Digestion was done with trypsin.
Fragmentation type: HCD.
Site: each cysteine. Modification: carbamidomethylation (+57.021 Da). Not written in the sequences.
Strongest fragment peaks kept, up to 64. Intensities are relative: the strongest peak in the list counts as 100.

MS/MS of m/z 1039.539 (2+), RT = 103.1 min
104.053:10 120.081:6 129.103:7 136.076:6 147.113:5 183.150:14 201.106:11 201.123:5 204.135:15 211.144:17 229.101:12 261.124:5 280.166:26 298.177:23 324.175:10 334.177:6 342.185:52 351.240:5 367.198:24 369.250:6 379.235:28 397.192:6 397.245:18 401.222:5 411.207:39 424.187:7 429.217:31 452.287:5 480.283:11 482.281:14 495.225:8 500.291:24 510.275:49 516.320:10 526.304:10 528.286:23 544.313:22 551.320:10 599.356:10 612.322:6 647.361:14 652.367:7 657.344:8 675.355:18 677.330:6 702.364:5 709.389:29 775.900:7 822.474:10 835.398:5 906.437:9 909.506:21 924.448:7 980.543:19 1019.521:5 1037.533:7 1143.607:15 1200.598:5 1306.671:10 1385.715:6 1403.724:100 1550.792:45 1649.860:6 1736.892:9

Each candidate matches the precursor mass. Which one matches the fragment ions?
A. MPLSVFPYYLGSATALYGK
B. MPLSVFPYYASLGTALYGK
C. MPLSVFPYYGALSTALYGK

B, peptide MPLSVFPYYASLGTALYGK.

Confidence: 0.99
Assignments:
* 104.053 = immonium M
* 120.081 = immonium F
* 129.103 = y1-18
* 136.076 = immonium Y
* 147.113 = y1
* 183.150 = PL-28 internal
* 201.106 = a2
* 201.123 = LS internal
* 204.135 = y2
* 211.144 = PL internal
* 229.101 = b2
* 261.124 = PY internal
* 280.166 = PLS-18 internal
* 298.177 = PLS internal
* 324.175 = b3-18
* 334.177 = SVF internal
* 342.185 = b3
* 367.198 = y3
* 397.245 = PLSV internal
* 401.222 = a4
* 411.207 = b4-18
* 424.187 = PYY internal
* 429.217 = b4
* 480.283 = y4
* 495.225 = PYYA internal
* 500.291 = a5
* 510.275 = b5-18
* 528.286 = b5
* 544.313 = PLSVF internal
* 551.320 = y5
* 647.361 = a6
* 652.367 = y6
* 657.344 = b6-18
* 675.355 = b6
* 702.364 = y13(2+)
* 709.389 = y7
* 775.900 = y14(2+)
* 822.474 = y8
* 909.506 = y9
* 980.543 = y10
* 1143.607 = y11
* 1306.671 = y12
* 1385.715 = y13-18
* 1403.724 = y13
* 1550.792 = y14
* 1649.860 = y15
* 1736.892 = y16